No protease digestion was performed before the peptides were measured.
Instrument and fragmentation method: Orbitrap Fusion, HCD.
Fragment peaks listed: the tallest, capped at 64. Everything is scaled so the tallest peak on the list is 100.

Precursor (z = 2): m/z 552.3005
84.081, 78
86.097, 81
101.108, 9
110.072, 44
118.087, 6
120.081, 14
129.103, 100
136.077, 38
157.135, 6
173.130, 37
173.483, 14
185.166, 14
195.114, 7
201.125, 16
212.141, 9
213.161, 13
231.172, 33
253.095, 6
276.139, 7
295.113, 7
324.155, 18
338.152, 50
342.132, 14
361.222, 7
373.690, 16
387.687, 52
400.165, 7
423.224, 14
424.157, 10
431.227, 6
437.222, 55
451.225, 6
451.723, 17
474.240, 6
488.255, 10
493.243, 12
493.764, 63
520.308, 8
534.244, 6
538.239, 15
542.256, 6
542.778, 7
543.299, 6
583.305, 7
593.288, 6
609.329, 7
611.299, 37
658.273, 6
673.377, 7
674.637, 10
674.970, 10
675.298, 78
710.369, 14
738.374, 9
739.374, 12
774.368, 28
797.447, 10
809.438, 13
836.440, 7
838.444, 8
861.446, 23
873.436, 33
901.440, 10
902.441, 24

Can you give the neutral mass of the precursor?
1102.586 Da, obtained as 2 × (m/z − 1.00728).

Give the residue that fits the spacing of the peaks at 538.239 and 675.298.
Difference 137.059, in line with histidine (H) (residue mass 137.059).

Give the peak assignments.
118.087 [y1]; 231.172 [y2]; 488.255 [y8^2+]; 276.139 [b2]; 538.239 [b4]; 675.298 [b5]; 338.152 [b5^2+]; 774.368 [b6]; 387.687 [b6^2+]; 873.436 [b7]; 437.222 [b7^2+]; 493.764 [b8^2+]; 213.161 [y2-H2O]; 212.141 [b2-CH4SO]; 474.240 [b4-CH4SO]; 611.299 [b5-CH4SO]; 658.273 [b5-NH3]; 710.369 [b6-CH4SO]; 809.438 [b7-CH4SO]; 101.108 [a1]; 520.308 [precursor-CH4SO^2+]; 543.299 [precursor-H2O^2+]; 253.095 [internal DH]; 295.113 [internal M[Oxidation]F]; 400.165 [internal FDH]; 84.081 [Imm-K-NH3]; 86.097 [Imm-L/I]; 110.072 [Imm-H]; 120.081 [Imm-F]

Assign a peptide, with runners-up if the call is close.
KM[Oxidation]FDHVVLV
Estimated probability: 99%